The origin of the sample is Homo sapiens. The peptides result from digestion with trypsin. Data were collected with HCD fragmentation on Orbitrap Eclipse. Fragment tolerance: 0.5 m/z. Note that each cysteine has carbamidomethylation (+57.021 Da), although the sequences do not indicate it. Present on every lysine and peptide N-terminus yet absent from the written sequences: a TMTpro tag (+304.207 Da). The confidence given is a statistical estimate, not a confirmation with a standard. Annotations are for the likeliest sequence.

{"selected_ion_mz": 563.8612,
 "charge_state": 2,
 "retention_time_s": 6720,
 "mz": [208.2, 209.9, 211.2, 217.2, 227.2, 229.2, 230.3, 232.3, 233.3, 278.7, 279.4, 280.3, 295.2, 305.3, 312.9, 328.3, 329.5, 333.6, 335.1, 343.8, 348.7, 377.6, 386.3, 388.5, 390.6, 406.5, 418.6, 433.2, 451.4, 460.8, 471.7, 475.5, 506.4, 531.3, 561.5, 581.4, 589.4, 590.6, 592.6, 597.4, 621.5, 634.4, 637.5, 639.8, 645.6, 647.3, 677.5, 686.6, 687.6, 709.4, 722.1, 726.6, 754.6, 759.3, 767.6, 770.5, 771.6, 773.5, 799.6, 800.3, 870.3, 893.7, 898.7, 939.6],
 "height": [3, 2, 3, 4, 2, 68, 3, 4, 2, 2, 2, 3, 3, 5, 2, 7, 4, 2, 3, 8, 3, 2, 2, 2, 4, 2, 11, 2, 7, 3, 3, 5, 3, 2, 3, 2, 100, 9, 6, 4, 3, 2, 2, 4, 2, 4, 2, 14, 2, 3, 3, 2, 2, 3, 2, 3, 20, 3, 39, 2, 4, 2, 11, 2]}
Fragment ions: {"229.2": "y2", "328.3": "y3", "418.6": "b1", "475.5": "b2", "589.4": "b3", "686.6": "b4", "799.6": "b5", "898.7": "b6", "211.2": "y2-H2O", "561.5": "a3", "771.6": "a5", "590.6": "b3 isotope", "687.6": "b4 isotope"}
Suggested sequence: LGNPIVPL
Assignment confidence: confident, 98%
Lower-ranked matches: nothing close
Elemental formula: C47[13C]7H92N10[15N]2O13
Monoisotopic mass: 1125.7082 Da
Precursor error: -0.3 ppm
Cleavages seen: 6 of 7
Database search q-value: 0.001
Protein match: DNA-dependent protein kinase catalytic subunit (PRKDC, P78527)
Location: 2133-2140
Species: Homo sapiens
Order not fixed by the main ion series: P7-L8